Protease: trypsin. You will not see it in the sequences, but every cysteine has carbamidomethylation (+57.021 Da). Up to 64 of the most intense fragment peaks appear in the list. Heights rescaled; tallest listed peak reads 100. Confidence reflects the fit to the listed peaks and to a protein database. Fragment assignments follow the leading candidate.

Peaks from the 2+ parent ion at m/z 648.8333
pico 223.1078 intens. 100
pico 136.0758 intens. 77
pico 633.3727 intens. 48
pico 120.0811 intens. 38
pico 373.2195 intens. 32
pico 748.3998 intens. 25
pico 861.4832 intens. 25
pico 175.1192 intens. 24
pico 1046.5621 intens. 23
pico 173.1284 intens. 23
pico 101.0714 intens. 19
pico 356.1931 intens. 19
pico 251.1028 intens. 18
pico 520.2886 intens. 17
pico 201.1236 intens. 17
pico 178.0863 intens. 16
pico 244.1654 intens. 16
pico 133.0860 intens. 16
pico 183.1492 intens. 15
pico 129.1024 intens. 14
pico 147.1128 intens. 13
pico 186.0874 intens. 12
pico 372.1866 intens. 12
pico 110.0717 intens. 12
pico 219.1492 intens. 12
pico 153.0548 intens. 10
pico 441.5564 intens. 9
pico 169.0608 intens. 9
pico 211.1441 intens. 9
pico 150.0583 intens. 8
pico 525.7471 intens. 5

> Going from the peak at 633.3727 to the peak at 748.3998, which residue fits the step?
A gap of 115.0271 fits aspartate (D), residue mass 115.0269.

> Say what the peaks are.
175.1192 = y1 +R; 373.2195 = y3 +PT; 520.2886 = y4 +F; 633.3727 = y5 +L; 748.3998 = y6 +D; 861.4832 = y7 +L; 1046.5621 = y9 +GQ; 251.1028 = b2 +SY; 356.1931 = y3-NH3; 223.1078 = a2; 186.0874 = internal-GQ; 101.0714 = Q immonium; 120.0811 = F immonium; 136.0758 = Y immonium

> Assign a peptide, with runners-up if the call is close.
SYGQLDLFPTR
Estimated confidence: 99%
Runners-up: none found

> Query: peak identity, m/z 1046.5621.
The signal at m/z 1046.5621 is annotated y9: the last 9 residues (GQLDLFPTR), charge 1+.

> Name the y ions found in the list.
y1, y3, y4, y5, y6, y7 and y9.